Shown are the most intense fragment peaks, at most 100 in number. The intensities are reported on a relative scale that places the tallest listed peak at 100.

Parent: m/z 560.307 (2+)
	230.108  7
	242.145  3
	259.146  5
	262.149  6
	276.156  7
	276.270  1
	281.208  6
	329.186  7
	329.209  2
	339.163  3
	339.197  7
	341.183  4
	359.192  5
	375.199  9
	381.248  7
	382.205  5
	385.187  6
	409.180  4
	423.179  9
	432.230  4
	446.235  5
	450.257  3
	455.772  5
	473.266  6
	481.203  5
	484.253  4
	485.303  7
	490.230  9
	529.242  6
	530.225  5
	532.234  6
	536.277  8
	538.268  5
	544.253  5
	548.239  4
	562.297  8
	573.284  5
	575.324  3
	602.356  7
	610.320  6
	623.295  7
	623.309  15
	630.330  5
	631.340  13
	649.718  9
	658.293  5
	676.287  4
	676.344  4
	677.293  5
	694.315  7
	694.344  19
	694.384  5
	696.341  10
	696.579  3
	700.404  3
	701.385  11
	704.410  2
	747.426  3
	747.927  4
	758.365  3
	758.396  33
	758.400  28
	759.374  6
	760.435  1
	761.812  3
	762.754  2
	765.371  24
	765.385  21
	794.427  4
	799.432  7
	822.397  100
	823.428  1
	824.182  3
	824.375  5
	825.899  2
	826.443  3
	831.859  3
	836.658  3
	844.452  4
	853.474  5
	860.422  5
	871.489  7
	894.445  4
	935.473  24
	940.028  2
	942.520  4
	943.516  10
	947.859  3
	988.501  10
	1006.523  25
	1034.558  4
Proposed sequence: IAIGAASIM(ox)EK (secure, 99%)
Elemental formula: C48H86N12O16S; Explained intensity: 42%; Protein: DNA/RNA-binding protein Alba 3, putative (ALBA3, A0A0Y9YAR9); Residues: 58-68; Species: Plasmodium berghei; Measured neutral mass: 1118.599 Da
Assignments:
- y2, 276.156
- y6-NH3 2+, 339.163
- y3-CH4SO, 359.192
- y4, 536.277
- y5, 623.309
- y6-H2O, 676.344
- y6, 694.344
- y7-CH4SO, 701.385
- y8-CH4SO, 758.400
- y7, 765.385
- y8, 822.397
- b9-H2O, 826.443
- b9, 844.452
- y9-CH4SO, 871.489
- y9, 935.473
- y10-CH4SO, 942.520
- y10-H2O, 988.501
- y10, 1006.523

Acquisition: Proteins were subjected to digestion with trypsin.